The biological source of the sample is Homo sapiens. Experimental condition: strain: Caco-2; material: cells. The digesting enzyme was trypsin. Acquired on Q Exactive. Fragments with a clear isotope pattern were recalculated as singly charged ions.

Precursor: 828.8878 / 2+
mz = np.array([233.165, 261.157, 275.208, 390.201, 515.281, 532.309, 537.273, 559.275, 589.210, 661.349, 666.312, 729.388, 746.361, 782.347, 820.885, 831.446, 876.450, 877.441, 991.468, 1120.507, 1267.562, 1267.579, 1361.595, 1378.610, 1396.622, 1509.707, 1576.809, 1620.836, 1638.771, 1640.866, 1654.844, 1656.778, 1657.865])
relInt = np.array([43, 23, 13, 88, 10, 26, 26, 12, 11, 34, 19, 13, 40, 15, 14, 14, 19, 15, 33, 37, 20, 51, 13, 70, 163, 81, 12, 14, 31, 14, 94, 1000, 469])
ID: FIEFEDSQEQEKK
Estimated confidence: 0.99
Modified residues: none | Elemental formula: C73H109N17O27 | Calculated monoisotopic mass: 1655.7679 Da | Mass error: -4.1 ppm | Intensity explained: 70% | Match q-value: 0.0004 | Protein match: C-Jun-amino-terminal kinase-interacting protein 4 (SPAG9, O60271) | Residues: 103-115 | Neutral mass: 1655.761 Da | Residues the ladder does not order: S7-Q8, Q10-E11
Annotation:
1656.778 precursor
1396.622 y11
390.201 b3
1509.707 y12
1378.610 y11-H2O
1267.579 y10
233.165 a2
746.361 y12-H2O^2
1120.507 y9
661.349 y5
991.468 y8
537.273 b4
532.309 y4
261.157 b2
876.450 y7
666.312 b5
275.208 y2
515.281 y4-NH3